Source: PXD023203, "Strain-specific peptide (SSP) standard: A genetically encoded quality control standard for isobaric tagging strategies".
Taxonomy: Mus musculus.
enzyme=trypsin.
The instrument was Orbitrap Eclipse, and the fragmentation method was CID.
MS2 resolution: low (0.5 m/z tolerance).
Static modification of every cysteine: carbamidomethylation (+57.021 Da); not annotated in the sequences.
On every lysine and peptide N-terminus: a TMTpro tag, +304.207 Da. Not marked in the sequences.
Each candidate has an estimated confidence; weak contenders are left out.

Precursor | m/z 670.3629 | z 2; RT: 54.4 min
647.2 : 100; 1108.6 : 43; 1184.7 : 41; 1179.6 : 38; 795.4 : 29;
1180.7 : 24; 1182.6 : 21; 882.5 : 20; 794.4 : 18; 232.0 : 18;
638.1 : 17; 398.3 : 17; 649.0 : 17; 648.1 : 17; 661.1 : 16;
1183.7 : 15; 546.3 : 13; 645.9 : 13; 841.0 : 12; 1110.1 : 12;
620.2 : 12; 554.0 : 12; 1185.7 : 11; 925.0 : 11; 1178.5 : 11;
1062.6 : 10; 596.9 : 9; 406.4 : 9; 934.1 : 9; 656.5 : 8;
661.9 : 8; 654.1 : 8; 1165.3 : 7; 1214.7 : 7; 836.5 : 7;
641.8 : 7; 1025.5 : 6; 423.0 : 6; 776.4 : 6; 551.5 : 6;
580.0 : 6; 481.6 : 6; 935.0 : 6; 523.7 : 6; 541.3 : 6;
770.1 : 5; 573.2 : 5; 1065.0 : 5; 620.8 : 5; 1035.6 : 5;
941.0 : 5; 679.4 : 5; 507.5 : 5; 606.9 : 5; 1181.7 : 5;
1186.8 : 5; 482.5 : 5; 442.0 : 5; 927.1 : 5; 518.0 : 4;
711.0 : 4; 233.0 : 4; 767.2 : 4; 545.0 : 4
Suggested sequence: TT[Formyl]IFSPEGR 0.20; else TTIFS[Formyl]PEGR 0.15; else something else 0.65
Precursor neutral mass: 1338.711 Da
Labelled peaks for the leading candidate:
647.2 : 100 ?; 1108.6 : 43 b7; 1184.7 : 41 ?; 1179.6 : 38 ?; 795.4 : 29 b4;
1180.7 : 24 ?; 1182.6 : 21 ?; 882.5 : 20 b5; 794.4 : 18 ?; 232.0 : 18 y2;
638.1 : 17 ?; 398.3 : 17 ?; 649.0 : 17 ?; 648.1 : 17 ?; 661.1 : 16 precursor-H2O^2+;
1183.7 : 15 ?; 546.3 : 13 ?; 645.9 : 13 ?; 841.0 : 12 ?; 1110.1 : 12 ?;
620.2 : 12 a3; 554.0 : 12 ?; 1185.7 : 11 ?; 925.0 : 11 ?; 1178.5 : 11 ?;
1062.6 : 10 ?; 596.9 : 9 ?; 406.4 : 9 b1; 934.1 : 9 ?; 656.5 : 8 ?;
661.9 : 8 ?; 654.1 : 8 ?; 1165.3 : 7 ?; 1214.7 : 7 ?; 836.5 : 7 ?;
641.8 : 7 ?; 1025.5 : 6 ?; 423.0 : 6 ?; 776.4 : 6 ?; 551.5 : 6 ?;
580.0 : 6 ?; 481.6 : 6 ?; 935.0 : 6 ?; 523.7 : 6 ?; 541.3 : 6 ?;
770.1 : 5 ?; 573.2 : 5 ?; 1065.0 : 5 ?; 620.8 : 5 ?; 1035.6 : 5 ?;
941.0 : 5 ?; 679.4 : 5 ?; 507.5 : 5 ?; 606.9 : 5 ?; 1181.7 : 5 ?;
1186.8 : 5 ?; 482.5 : 5 ?; 442.0 : 5 ?; 927.1 : 5 ?; 518.0 : 4 ?;
711.0 : 4 ?; 233.0 : 4 ?; 767.2 : 4 ?; 545.0 : 4 ?